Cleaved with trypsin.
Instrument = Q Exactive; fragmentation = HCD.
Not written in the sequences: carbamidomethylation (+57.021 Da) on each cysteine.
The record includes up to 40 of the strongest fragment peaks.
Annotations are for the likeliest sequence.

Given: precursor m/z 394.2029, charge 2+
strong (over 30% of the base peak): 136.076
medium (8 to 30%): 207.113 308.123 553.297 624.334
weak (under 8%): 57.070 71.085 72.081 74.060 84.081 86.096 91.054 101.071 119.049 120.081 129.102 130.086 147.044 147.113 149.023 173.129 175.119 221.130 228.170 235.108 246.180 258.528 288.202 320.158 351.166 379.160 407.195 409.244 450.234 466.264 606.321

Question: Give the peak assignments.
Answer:
72.081 immonium V
84.081 immonium K-NH3
129.102 y1-H2O
130.086 y1-NH3
136.076 immonium Y
147.113 y1
207.113 a2
228.170 y2-H2O
235.108 b2
246.180 y2
308.123 internal-SGY
320.158 internal-GYV
351.166 a4
379.160 b4
407.195 internal-SGYV
409.244 y3
466.264 y4
553.297 y5
606.321 y6-H2O
624.334 y6

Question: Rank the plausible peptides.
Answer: YASGYVK
Probability correct: 0.99

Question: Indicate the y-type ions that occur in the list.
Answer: y1, y2, y3, y4, y5 and y6.

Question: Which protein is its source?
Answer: Beta-D-xylosidase 4 (BXL4, Q9FLG1, Arabidopsis thaliana), residues 199 to 205; the same sequence is also encoded elsewhere (other genes: 3).

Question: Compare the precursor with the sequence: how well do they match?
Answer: Against the calculated m/z of 394.2029, the error is +0.1 ppm.